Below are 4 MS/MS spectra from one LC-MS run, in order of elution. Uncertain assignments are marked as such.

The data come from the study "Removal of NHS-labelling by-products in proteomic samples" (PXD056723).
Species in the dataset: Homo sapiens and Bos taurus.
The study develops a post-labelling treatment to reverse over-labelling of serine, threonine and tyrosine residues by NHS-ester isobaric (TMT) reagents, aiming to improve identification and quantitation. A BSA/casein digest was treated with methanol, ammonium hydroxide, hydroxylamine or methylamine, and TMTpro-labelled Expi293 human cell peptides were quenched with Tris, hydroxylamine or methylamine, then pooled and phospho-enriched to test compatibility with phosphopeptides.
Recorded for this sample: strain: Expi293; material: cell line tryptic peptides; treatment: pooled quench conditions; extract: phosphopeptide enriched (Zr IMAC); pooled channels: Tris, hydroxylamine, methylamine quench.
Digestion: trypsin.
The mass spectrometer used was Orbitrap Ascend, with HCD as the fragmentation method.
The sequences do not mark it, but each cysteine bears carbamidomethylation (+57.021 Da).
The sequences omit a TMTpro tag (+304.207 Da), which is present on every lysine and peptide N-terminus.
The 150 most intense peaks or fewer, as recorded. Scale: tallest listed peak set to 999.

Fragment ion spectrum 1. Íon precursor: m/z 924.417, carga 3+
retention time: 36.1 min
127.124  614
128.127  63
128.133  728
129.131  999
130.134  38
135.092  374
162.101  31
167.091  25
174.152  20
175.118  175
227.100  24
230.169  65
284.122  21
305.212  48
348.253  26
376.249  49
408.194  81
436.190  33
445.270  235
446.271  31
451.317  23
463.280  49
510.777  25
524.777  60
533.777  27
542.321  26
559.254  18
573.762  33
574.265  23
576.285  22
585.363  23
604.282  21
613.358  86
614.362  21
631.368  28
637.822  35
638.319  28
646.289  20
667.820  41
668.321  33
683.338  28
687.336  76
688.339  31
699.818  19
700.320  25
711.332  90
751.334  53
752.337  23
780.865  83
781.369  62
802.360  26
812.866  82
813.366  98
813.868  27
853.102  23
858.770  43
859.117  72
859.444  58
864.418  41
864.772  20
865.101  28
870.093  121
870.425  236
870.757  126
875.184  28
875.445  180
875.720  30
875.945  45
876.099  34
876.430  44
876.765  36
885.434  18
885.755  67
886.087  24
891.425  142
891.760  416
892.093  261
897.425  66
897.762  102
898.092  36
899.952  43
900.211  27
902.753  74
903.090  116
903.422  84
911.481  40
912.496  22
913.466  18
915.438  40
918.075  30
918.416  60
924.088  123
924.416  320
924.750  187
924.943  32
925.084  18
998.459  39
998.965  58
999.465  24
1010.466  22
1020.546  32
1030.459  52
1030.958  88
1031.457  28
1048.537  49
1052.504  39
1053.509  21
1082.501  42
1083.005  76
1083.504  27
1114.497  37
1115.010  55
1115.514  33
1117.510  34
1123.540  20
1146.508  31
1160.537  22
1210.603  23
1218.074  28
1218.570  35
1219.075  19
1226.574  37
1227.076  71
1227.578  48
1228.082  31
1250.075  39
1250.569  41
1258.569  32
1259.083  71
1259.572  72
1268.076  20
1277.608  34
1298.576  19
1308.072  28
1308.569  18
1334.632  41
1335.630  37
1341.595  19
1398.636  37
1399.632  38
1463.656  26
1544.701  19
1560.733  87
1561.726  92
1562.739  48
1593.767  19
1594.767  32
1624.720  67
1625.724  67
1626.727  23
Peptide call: AS(ph)PAPGSGHPEGPGAHLDM(ox)NSLDR picked at isotope +1
P(correct): 90%
Matched intensity: 68%; Bonds covered: 8 of 23; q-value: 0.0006
Assignments:
- 127.124: tag reporter
- 128.127: tag reporter
- 128.133: tag reporter
- 129.131: tag reporter
- 130.134: tag reporter
- 175.118: y(1)
- 284.122: int(PEG)
- 305.212: tag ion
- 348.253: a(1)
- 376.249: b(1)
- 436.190: int(PGSGH)
- 445.270: b(2)-H3PO4
- 446.271: b(2)-H3PO4 13C
- 524.777: b(9)-H3PO4++
- 542.321: b(3)-H3PO4
- 573.762: b(9)++
- 574.265: b(9)++ 13C
- 613.358: b(4)-H3PO4
- 614.362: b(4)-H3PO4 13C
- 637.822: b(11)-H3PO4++
- 638.319: b(11)-H3PO4++ 13C
- 667.820: y(13)-CH4SO++
- 668.321: y(13)-CH4SO++ 13C
- 683.338: a(4)
- 687.336: y(6)-CH4SO
- 688.339: y(6)-CH4SO 13C
- 699.818: y(13)++
- 700.320: y(13)++ 13C
- 711.332: b(4)
- 751.334: y(6)
- 752.337: y(6) 13C
- 780.865: y(15)-CH4SO++
- 781.369: y(15)-CH4SO++ 13C
- 802.360: y(7)-CH4SO
- 812.866: y(15)++
- 813.366: y(15)++ 13C
- 813.868: y(15)++ 13C2
- 891.425: p-H3PO4+++
- 891.760: p-H3PO4+++ 13C
- 892.093: p-H3PO4+++ 13C2
- 902.753: p-CH4SO+++
- 903.090: p-CH4SO+++ 13C
- 903.422: p-CH4SO+++ 13C2
- 911.481: b(8)-H3PO4
- 918.075: p-H2O+++
- 918.416: p-NH3+++
- 924.088: p+++
- 924.416: p+++ 13C
- 924.750: p+++ 13C2
- 925.084: p+++ 13C3
- 998.459: y(20)-CH4SO++
- 998.965: y(20)-CH4SO++ 13C
- 999.465: y(20)-CH4SO++ 13C2
- 1010.466: b(18)++
- 1030.459: y(20)++
- 1030.958: y(20)++ 13C
- 1031.457: y(20)++ 13C2
- 1048.537: b(9)-H3PO4
- 1052.504: y(9)-CH4SO
- 1053.509: y(9)-CH4SO 13C
- 1082.501: y(22)-CH4SO++
- 1083.005: y(22)-CH4SO++ 13C
- 1083.504: y(22)-CH4SO++ 13C2
- 1114.497: y(22)++
- 1123.540: y(10)-CH4SO
- 1146.508: b(9)
- 1277.608: y(12)-CH4SO
- 1298.576: b(23)++
- 1334.632: y(13)-CH4SO
- 1335.630: y(13)-CH4SO 13C
- 1341.595: y(12)
- 1398.636: y(13)
- 1399.632: y(13) 13C
- 1560.733: y(15)-CH4SO
- 1561.726: y(15)-CH4SO 13C
- 1562.739: y(15)-CH4SO 13C2
- 1624.720: y(15)
- 1625.724: y(15) 13C
- 1626.727: y(15) 13C2

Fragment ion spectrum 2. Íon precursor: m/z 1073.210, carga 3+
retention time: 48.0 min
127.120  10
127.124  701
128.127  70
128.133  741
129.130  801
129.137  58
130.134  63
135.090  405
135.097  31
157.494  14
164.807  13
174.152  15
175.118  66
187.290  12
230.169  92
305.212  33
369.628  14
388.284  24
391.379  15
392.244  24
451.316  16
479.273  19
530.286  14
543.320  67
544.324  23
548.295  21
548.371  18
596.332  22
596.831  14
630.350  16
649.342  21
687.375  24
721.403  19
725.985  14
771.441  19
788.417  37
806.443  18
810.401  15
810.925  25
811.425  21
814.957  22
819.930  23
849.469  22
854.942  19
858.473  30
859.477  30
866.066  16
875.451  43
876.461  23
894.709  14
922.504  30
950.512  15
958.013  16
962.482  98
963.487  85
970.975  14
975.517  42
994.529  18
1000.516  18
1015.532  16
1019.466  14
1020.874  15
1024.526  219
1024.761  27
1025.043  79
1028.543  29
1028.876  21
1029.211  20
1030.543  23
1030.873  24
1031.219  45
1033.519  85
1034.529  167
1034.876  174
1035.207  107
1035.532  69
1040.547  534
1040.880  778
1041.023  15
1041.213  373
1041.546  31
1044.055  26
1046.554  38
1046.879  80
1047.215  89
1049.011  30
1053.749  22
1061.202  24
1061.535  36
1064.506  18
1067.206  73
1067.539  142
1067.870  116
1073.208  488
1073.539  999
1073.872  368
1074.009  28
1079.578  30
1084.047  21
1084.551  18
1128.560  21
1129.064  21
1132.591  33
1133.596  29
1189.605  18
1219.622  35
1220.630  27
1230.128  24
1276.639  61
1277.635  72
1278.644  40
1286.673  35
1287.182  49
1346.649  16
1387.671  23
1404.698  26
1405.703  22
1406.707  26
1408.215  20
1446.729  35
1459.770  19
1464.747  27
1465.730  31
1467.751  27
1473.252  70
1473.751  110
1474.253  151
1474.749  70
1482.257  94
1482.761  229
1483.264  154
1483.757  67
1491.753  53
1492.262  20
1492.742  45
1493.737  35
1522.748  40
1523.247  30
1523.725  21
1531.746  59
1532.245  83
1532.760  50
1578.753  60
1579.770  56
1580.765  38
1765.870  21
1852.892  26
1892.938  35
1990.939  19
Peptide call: SSS(ph)LKSSSSVSSQGSVASSTGSPASIR picked at isotope +1
P(correct): 80%
Lower-ranked matches: SS(ph)SLKSSSSVSSQGSVASSTGSPASIR picked at isotope +1 (confidence 5%)
Assignments for the leading candidate:
- 127.120: tag reporter
- 127.124: tag reporter
- 128.127: tag reporter
- 128.133: tag reporter
- 129.130: tag reporter
- 129.137: tag reporter
- 130.134: tag reporter
- 175.118: y(1)
- 305.212: tag ion
- 392.244: b(1)
- 479.273: b(2)
- 543.320: y(5)
- 544.324: y(5) 13C
- 548.295: b(3)-H3PO4
- 596.332: b(5)++
- 596.831: b(5)++ 13C
- 630.350: y(6)
- 687.375: y(7)
- 721.403: b(9)-H3PO4++
- 788.417: y(8)
- 810.925: b(10)-H2O++
- 811.425: b(10)-H2O++ 13C
- 819.930: b(10)++
- 854.942: b(11)-NH3++
- 875.451: y(9)
- 876.461: y(9) 13C
- 950.512: b(14)-H3PO4++
- 962.482: y(10)
- 963.487: y(10) 13C
- 970.975: b(13)++
- 1033.519: y(11)
- 1034.529: y(11) 13C
- 1035.532: y(11) 13C2
- 1067.206: p-NH3+++
- 1067.539: p-NH3+++ 13C
- 1067.870: p-NH3+++ 13C2
- 1084.047: b(16)-NH3++
- 1084.551: b(16)-NH3++ 13C
- 1132.591: y(12)
- 1133.596: y(12) 13C
- 1219.622: y(13)
- 1220.630: y(13) 13C
- 1276.639: y(14)
- 1277.635: y(14) 13C
- 1278.644: y(14) 13C2
- 1387.671: y(15)-NH3
- 1404.698: y(15)
- 1405.703: y(15) 13C
- 1406.707: y(15) 13C2
- 1522.748: b(9)-NH3
- 1578.753: y(17)
- 1579.770: y(17) 13C
- 1580.765: y(17) 13C2

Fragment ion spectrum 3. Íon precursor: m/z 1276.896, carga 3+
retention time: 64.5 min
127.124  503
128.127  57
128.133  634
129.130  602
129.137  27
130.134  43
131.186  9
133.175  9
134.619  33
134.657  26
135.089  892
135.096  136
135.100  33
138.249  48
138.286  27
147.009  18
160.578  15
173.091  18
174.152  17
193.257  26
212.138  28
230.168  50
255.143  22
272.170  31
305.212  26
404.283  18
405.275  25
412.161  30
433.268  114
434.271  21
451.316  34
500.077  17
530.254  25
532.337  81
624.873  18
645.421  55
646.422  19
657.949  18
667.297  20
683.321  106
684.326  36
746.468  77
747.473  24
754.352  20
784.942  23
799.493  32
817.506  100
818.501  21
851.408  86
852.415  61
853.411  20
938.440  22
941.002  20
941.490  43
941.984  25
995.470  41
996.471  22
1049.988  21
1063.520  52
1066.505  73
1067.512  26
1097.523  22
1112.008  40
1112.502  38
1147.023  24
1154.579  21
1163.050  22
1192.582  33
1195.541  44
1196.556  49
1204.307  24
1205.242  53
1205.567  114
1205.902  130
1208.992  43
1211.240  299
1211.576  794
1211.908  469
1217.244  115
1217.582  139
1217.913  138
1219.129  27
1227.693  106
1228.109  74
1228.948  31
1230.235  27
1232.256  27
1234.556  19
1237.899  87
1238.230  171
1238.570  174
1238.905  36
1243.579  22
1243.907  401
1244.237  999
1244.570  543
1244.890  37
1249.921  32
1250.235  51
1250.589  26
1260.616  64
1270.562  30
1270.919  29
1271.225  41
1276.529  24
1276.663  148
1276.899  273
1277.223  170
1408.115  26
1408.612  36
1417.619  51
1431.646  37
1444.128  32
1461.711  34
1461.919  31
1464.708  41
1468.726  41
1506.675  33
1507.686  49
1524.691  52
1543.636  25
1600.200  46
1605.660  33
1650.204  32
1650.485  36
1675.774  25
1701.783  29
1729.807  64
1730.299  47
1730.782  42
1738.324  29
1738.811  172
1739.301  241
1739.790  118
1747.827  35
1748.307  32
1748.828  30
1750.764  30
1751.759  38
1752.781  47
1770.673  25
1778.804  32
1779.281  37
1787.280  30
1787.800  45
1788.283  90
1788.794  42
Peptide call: QVLTAPGS(ph)AGQPRSEDEDS(ph)LEEAGSPAPGPCPR picked at isotope +2
P(correct): 60%
Lower-ranked matches: QVLTAPGS(ph)AGQPRS(ph)EDEDSLEEAGSPAPGPCPR picked at isotope +2 (confidence 20%); QVLTAPGSAGQPRS(ph)EDEDS(ph)LEEAGSPAPGPCPR picked at isotope +2 (confidence 5%)
Assignments for the leading candidate:
- 127.124: tag reporter
- 128.127: tag reporter
- 128.133: tag reporter
- 129.130: tag reporter
- 129.137: tag reporter
- 130.134: tag reporter
- 255.143: y(2)-NH3
- 272.170: y(2)
- 305.212: tag ion
- 405.275: a(1)
- 433.268: b(1)
- 434.271: b(1) 13C
- 532.337: b(2)
- 645.421: b(3)
- 646.422: b(3) 13C
- 683.321: y(6)
- 684.326: y(6) 13C
- 746.468: b(4)
- 747.473: b(4) 13C
- 754.352: y(7)
- 799.493: b(5)-H2O
- 817.506: b(5)
- 851.408: y(8)
- 852.415: y(8) 13C
- 853.411: y(8) 13C2
- 938.440: y(9)
- 941.002: b(16)-H3PO4++
- 995.470: y(10)
- 996.471: y(10) 13C
- 1066.505: y(11)
- 1067.512: y(11) 13C
- 1112.008: b(18)++
- 1112.502: b(18)++ 13C
- 1192.582: b(9)-NH3
- 1195.541: y(12)
- 1243.579: p-H3PO4+++
- 1243.907: p-H3PO4+++ 13C
- 1244.237: p-H3PO4+++ 13C2
- 1244.570: p-H3PO4+++ 13C3
- 1270.562: p-NH3+++
- 1408.115: b(23)-NH3++
- 1408.612: b(23)-NH3++ 13C
- 1506.675: y(15)-H3PO4
- 1507.686: y(15)-H3PO4 13C
- 1750.764: y(17)-H3PO4
- 1751.759: y(17)-H3PO4 13C

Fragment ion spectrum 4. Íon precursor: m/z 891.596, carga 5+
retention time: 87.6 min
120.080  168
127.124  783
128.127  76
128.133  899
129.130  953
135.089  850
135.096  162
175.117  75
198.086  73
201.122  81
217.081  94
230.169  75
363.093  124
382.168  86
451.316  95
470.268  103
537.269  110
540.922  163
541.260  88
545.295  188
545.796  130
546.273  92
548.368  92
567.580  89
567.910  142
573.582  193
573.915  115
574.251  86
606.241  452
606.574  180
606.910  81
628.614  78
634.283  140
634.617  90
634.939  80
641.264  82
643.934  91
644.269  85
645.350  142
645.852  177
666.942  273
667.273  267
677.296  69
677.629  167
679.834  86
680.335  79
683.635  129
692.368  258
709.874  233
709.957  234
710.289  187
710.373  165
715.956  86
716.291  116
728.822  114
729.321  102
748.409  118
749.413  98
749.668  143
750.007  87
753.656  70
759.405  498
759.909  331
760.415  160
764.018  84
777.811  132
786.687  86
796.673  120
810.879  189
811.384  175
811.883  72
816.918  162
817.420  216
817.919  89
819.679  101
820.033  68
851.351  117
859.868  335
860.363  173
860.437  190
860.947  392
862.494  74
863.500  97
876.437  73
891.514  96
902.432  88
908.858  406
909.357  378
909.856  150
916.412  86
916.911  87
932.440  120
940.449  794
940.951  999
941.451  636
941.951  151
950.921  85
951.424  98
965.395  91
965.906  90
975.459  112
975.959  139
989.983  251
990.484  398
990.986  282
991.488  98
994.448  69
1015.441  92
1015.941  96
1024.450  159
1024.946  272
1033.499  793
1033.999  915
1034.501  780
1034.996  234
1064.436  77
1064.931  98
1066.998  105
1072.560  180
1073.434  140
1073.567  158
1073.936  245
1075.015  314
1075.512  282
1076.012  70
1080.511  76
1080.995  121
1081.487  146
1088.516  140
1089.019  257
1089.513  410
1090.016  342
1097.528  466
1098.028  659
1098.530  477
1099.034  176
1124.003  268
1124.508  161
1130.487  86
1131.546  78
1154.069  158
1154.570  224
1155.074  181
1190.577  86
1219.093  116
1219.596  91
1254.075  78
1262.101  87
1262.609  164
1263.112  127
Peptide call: ASS(ph)RRGS(ph)DASDFDISEIQSVCSDVETVPQTHRPTPR picked at isotope +2
P(correct): 30%
Lower-ranked matches: AS(ph)SRRGS(ph)DASDFDISEIQSVCSDVETVPQTHRPTPR picked at isotope +2 (confidence 30%); AS(ph)S(ph)RRGSDASDFDISEIQSVCSDVETVPQTHRPTPR picked at isotope +2 (confidence 25%)
Assignments for the leading candidate:
- 120.080: immonium F
- 127.124: tag reporter
- 128.127: tag reporter
- 128.133: tag reporter
- 129.130: tag reporter
- 175.117: y(1)
- 201.122: int(IS)
- 217.081: int(SE)
- 363.093: int(CSD)
- 470.268: y(4)
- 545.295: y(9)++
- 545.796: y(9)++ 13C
- 606.241: b(13)+++
- 606.574: b(13)+++ 13C
- 606.910: b(13)+++ 13C2
- 641.264: b(8)++
- 643.934: b(14)+++
- 644.269: b(14)+++ 13C
- 645.350: y(11)++
- 645.852: y(11)++ 13C
- 709.874: y(12)++
- 710.373: y(12)++ 13C
- 715.956: b(16)+++
- 716.291: b(16)+++ 13C
- 728.822: b(11)-H3PO4++
- 729.321: b(11)-H3PO4++ 13C
- 753.656: b(17)+++
- 759.405: y(13)++
- 759.909: y(13)++ 13C
- 760.415: y(13)++ 13C2
- 777.811: b(11)++
- 816.918: y(14)++
- 817.420: y(14)++ 13C
- 817.919: y(14)++ 13C2
- 851.351: b(12)++
- 859.868: b(13)-H3PO4++
- 860.363: b(13)-H3PO4++ 13C
- 860.437: y(15)++
- 860.947: y(15)++ 13C
- 908.858: b(13)++
- 909.357: b(13)++ 13C
- 909.856: b(13)++ 13C2
- 916.412: b(14)-H3PO4++
- 916.911: b(14)-H3PO4++ 13C
- 940.449: y(16)++
- 940.951: y(16)++ 13C
- 941.451: y(16)++ 13C2
- 941.951: y(16)++ 13C3
- 965.395: b(14)++
- 989.983: y(17)++
- 990.484: y(17)++ 13C
- 990.986: y(17)++ 13C2
- 991.488: y(17)++ 13C3
- 1024.450: b(16)-H3PO4++
- 1024.946: b(16)-H3PO4++ 13C
- 1033.499: y(18)++
- 1033.999: y(18)++ 13C
- 1034.501: y(18)++ 13C2
- 1034.996: y(18)++ 13C3
- 1064.436: b(16)-H2O++
- 1064.931: b(16)-H2O++ 13C
- 1072.560: y(9)-NH3
- 1073.434: b(16)++
- 1073.567: y(9)-NH3 13C
- 1073.936: b(16)++ 13C
- 1080.995: b(17)-H3PO4++
- 1088.516: y(19)-H2O++
- 1089.019: y(19)-NH3++
- 1089.513: y(19)-NH3++ 13C
- 1090.016: y(19)-NH3++ 13C2
- 1097.528: y(19)++
- 1098.028: y(19)++ 13C
- 1098.530: y(19)++ 13C2
- 1099.034: y(19)++ 13C3
- 1154.069: y(20)++
- 1154.570: y(20)++ 13C
- 1155.074: y(20)++ 13C2
- 1262.101: y(22)++
- 1262.609: y(22)++ 13C
- 1263.112: y(22)++ 13C2